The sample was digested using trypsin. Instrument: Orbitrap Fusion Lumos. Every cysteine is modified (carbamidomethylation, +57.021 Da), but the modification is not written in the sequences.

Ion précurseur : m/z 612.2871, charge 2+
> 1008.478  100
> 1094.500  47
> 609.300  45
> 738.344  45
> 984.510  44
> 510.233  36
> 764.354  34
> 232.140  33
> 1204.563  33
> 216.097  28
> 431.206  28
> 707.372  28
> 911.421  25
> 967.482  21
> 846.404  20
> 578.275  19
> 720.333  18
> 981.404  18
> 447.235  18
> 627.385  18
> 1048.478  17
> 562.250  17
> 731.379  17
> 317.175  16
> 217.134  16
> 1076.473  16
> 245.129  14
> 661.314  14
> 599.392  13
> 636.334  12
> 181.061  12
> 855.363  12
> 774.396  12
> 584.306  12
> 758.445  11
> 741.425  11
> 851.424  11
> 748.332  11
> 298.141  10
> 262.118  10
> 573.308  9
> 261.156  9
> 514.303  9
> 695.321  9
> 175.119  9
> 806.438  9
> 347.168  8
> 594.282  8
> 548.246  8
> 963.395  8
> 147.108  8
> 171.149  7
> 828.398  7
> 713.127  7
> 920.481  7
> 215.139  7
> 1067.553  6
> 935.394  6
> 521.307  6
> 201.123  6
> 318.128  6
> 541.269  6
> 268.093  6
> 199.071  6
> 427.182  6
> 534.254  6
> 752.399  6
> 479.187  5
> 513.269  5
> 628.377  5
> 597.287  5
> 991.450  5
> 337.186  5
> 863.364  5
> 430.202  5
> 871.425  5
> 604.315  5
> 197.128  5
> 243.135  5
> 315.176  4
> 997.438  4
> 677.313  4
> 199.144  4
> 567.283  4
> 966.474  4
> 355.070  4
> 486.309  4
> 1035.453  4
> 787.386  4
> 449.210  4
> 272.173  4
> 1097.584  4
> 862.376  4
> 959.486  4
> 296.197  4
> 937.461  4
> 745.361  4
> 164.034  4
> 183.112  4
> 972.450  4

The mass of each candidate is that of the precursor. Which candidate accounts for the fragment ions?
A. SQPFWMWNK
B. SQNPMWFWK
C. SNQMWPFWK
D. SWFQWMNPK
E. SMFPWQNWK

A = SQPFWMWNK.

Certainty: 99%
Fragment assignments: b2-NH3 (199.071), b2 (216.097), y2 (261.156), y3 (447.235), y4 (578.275), y5 (764.354), y6 (911.421), y7-NH3 (991.450), y7 (1008.478)